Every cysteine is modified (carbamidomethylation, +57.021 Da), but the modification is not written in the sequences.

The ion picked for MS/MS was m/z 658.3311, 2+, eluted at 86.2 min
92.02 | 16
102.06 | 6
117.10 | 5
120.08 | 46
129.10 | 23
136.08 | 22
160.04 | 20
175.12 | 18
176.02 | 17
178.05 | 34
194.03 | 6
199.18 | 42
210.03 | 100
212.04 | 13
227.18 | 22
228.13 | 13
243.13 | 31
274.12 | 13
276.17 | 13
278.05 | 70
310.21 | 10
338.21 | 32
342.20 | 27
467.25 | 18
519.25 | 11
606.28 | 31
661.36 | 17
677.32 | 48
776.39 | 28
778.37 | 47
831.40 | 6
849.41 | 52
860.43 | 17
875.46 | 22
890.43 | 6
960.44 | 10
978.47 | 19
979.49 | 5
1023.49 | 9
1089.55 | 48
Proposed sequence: (pyro)-QLLEATASNETR
How sure: firm
Modified residues: cyclisation to pyroglutamate on the N-terminus
Chemical formula: C54H90N16O22
Calculated monoisotopic mass: 1314.6416 Da
Matched intensity: 30%
Backbone bonds with an ion: 8 of 11
Stretches of unproven order: Q1-L3, N9-E10
Peak identities:
mz,ion
849.41,y8
677.32,y6
778.37,y7
338.21,b3
606.28,y5
175.12,y1
467.25,b4
276.17,y2
519.25,y4
960.44,y9-H2O
310.21,a3
102.06,immonium E
831.40,y8-H2O
Looks chimeric with: IIDVVDTGNTLR [z=2] - b2 227.18, b3 342.20, y6 661.36, y7 776.39, y8 875.46, y10 1089.55

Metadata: Species of origin: Pseudomonas aeruginosa PAO1. The sample: strain: PAO1; material: cell lysate; medium: iron-starvation medium. The peptides result from digestion with trypsin. Acquisition instrument: Q Exactive.